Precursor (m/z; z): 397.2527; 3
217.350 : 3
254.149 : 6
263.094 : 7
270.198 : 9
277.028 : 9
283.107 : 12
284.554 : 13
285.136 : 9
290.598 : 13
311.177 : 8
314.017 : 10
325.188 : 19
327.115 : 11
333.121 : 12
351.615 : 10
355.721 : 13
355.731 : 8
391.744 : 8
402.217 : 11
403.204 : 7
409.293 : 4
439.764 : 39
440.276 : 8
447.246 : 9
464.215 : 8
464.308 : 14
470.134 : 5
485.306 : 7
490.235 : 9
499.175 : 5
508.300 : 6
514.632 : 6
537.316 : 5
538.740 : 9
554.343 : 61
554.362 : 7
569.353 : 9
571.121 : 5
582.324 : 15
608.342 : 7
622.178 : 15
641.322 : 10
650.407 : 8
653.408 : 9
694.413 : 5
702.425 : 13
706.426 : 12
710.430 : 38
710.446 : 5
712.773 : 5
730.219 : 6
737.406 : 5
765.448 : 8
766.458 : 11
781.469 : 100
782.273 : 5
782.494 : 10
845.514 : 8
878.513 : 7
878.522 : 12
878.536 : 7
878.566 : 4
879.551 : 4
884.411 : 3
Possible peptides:
1. VVIPAGVPRKPG - 90%
Chemical formula: C55H96N16O13
Calculated mass: 1188.7343 Da
Mass error: +1.7 ppm
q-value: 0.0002
From protein: Malate dehydrogenase, mitochondrial (Mdh2, P08249)
Protein positions: 96-107
Protein's organism: Mus musculus
Neutral mass: 1188.736 Da
Interpreted peaks:
254.149 → internal GVP
325.188 → internal PAGV
355.721 → y7^2
439.764 → y9^2
537.316 → y5-NH3
554.343 → y5
653.408 → y6
710.430 → y7
781.469 → y8
878.522 → y9

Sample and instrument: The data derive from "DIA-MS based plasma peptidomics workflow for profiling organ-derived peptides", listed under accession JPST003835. The biological source of the sample is Mus musculus. Recorded for this sample: material: liver; extract: endogenous peptide extract. Digestion enzyme: none used. Source instrument: timsTOF HT.